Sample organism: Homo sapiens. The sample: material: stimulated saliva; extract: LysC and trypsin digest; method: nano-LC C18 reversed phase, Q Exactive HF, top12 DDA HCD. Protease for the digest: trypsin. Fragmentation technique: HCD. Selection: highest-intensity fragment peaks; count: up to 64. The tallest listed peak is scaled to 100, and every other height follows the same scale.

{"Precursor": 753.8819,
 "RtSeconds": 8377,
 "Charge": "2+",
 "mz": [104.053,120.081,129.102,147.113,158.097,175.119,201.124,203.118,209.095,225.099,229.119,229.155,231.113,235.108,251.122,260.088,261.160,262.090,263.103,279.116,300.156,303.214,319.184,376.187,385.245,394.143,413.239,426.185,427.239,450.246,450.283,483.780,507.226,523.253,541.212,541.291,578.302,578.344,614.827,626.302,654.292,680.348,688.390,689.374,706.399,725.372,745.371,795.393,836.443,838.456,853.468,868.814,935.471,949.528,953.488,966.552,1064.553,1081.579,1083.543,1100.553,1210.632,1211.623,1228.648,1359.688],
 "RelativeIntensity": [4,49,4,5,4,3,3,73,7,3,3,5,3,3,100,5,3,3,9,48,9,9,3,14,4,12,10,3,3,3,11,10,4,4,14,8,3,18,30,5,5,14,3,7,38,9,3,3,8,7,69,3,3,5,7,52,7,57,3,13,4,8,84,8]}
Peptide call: FMFDLFQQFRK, 99%
Calculated mass: 1505.7489 Da | Mass error: +0.2 ppm | Observed mass: 1505.749 Da
Marked peaks: 104.05 imm. M; 120.08 imm. F; 129.10 y1-H2O; 147.11 y1; 201.12 internal DL-CO; 229.12 internal DL; 235.11 internal FD-CO; 251.12 a2; 261.16 internal LF; 263.10 internal FD; 279.12 b2; 303.21 y2; 376.19 internal FDL; 394.14 internal MFD; 426.19 b3; 427.24 y6^2; 450.28 y3; 483.78 y7^2; 507.23 internal MFDL; 523.25 internal FDLF; 541.21 b4; 541.29 y8^2; 578.34 y4; 614.83 y9^2; 626.30 a5; 654.29 b5; 680.35 y10^2; 689.37 y5-NH3; 706.40 y5; 745.37 prec-NH3^2; 836.44 y6-NH3; 853.47 y6; 949.53 y7-NH3; 966.55 y7; 1064.55 y8-NH3; 1081.58 y8; 1210.63 y9-H2O; 1211.62 y9-NH3; 1228.65 y9; 1359.69 y10